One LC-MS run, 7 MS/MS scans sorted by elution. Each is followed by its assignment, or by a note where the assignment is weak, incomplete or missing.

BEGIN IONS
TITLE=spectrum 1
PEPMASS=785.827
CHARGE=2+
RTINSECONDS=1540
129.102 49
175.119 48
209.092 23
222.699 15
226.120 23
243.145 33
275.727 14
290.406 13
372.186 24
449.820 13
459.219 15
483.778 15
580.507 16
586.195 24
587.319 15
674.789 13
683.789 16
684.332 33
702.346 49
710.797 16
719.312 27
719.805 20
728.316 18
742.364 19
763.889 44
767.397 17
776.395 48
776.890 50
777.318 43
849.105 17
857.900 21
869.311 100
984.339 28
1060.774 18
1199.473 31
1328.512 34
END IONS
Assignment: NKESKDPADETEAD, carrying a sodium ion in place of a proton (+21.982 Da) at an undetermined site (90%)
Measured neutral mass: 1569.639 Da
Fragment matches:
226.120,b2-NH3
243.145,b2
372.186,b3
459.219,b4
586.195,y5
587.319,b5
674.789,b12-H2O(2+)
683.789,b12(2+)
684.332,b6-H2O
702.346,b6
710.797,b13-NH3(2+)
719.312,b13(2+)
719.805,y13-H2O(2+)
777.318,precursor-NH3(2+)
869.311,y8
984.339,y9
1199.473,y11
1328.512,y12

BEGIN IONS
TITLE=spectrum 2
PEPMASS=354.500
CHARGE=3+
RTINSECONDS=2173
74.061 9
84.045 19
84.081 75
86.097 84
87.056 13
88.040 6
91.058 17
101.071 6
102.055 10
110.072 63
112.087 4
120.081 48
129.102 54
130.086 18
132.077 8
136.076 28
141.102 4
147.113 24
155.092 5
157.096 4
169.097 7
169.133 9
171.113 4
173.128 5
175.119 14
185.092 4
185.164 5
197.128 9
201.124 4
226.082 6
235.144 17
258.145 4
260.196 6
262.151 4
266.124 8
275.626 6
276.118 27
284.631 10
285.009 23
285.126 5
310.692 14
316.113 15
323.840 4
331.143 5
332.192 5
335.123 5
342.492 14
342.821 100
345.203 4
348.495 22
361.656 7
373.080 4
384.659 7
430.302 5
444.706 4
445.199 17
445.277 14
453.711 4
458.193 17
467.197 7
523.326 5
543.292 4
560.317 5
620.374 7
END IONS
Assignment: no reliable match
Measured neutral mass: 1060.478 Da

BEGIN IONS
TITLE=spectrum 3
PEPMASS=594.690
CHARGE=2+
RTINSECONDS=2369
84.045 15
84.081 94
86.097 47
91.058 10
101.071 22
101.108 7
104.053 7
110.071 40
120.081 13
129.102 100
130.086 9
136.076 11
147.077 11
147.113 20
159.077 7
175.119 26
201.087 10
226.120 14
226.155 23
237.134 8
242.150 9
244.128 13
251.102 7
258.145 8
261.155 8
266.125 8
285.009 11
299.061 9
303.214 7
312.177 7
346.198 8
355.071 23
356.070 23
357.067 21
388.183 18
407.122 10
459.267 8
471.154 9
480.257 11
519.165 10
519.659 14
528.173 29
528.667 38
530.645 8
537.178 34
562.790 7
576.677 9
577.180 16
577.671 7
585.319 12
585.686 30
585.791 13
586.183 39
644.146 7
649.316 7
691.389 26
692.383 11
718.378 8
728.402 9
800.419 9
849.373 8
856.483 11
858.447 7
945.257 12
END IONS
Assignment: not identified
Measured neutral mass: 1187.365 Da

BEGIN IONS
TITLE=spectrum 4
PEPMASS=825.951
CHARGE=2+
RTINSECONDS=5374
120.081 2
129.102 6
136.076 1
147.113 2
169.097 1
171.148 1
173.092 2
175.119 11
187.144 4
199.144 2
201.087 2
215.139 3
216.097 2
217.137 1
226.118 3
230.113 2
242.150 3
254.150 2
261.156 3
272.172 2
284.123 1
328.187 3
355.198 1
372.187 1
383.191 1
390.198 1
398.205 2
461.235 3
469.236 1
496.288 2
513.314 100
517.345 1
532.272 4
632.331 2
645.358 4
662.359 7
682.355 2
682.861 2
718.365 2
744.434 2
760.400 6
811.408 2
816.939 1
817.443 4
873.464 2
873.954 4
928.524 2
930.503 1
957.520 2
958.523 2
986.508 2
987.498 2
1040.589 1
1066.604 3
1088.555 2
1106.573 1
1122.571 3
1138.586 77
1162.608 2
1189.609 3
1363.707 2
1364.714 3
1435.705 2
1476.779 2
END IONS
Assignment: no peptide assigned
Measured neutral mass: 1649.887 Da

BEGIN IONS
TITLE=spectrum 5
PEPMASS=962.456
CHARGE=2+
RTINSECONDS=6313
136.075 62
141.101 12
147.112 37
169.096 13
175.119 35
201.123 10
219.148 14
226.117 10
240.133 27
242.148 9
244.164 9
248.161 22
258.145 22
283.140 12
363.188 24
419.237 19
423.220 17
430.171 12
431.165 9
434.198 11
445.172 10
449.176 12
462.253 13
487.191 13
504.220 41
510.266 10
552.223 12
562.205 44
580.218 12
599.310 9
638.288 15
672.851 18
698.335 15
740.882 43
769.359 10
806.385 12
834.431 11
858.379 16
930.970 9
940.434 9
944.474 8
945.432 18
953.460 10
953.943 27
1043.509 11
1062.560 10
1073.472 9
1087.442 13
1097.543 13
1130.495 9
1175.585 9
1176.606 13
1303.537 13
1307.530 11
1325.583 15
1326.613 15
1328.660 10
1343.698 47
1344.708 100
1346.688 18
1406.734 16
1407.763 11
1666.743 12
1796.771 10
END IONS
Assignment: GGYGGGMPANVQMQLVDTK as its M+1 isotope (75%); else GGYGGGMPAN(+0.98)VQMQLVDTK (10%); else GGYGGGMPANVQ(+0.98)MQLVDTK (5%)
From protein: CDC42 small effector protein 2 (CDC42SE2, Q9NRR3) | Measured neutral mass: 1922.897 Da (M+1 peak)
Fragment matches under the best match:
136.075,immonium Y
147.112,y1
248.161,y2
283.140,int PAN
363.188,y3
431.165,b6-H2O
449.176,b6
462.253,y4
510.266,int PANVQ
552.223,a7
562.205,b7-H2O
580.218,b7
834.431,y7
944.474,y8-H2O
1343.698,y12
1344.708,y12+i

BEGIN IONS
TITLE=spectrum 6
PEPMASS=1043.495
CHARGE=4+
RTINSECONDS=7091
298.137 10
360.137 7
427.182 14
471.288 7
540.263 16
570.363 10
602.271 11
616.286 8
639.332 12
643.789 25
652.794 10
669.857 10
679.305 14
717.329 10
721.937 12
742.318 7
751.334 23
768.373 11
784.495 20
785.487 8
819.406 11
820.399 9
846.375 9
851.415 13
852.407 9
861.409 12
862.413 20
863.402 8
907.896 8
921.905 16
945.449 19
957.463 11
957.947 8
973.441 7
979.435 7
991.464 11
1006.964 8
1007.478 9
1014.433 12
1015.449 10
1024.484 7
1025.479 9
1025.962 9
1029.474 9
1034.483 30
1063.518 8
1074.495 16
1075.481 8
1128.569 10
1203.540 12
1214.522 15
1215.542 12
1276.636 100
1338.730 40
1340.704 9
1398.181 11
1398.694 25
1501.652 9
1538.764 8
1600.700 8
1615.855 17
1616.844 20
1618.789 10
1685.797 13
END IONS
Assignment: TEEQKTEVEETAGSVPAEELVEMDAEPQEAEPAKELVK as its M+1 isotope (85%)
From protein: A-kinase anchor protein 12 (AKAP12, Q02952) | Measured neutral mass: 4169.951 Da (M+1 peak) | Stretches of unproven order: T1-E3, Q4-K5, G13-V15, P16-E19, L20-V21, E22-E26, P27-E31, P32-K38
Fragment matches:
298.137,int PAE
360.137,b3
427.182,int PAEE
471.288,y4-NH3
540.263,int PAEEL
602.271,b10(2+)
616.286,b5
639.332,int PAEELV
643.789,b11-H2O(2+)
652.794,b11(2+)
669.857,y12(2+)
679.305,b12-H2O(2+)
717.329,b6
751.334,b14-H2O(2+)
784.495,y7
846.375,b7
851.415,y23(3+)
945.449,b8
957.463,y17(2+)
1014.433,b19-NH3(2+)
1063.518,y19(2+)
1074.495,b9
1203.540,b10
1276.636,y23(2+)
1338.730,y12
1398.181,y26(2+)
1398.694,y26(2+)+i
1501.652,b14-H2O

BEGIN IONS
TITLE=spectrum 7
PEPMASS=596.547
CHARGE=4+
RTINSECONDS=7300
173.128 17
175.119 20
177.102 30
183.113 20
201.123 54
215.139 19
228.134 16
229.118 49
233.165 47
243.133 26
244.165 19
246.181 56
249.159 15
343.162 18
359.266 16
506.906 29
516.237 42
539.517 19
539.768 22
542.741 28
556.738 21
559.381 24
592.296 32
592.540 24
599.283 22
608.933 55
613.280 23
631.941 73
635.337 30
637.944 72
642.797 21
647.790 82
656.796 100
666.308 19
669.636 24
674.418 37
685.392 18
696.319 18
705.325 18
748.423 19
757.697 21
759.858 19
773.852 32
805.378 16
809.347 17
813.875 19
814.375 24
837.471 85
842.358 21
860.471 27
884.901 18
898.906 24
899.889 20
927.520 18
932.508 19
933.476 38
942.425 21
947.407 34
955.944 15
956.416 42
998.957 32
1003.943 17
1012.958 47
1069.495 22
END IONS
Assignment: unknown
Measured neutral mass: 2382.159 Da

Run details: The study's record names Homo sapiens and Mus musculus. Enzymatic digestion was performed using trypsin. Spectrometer: Q Exactive.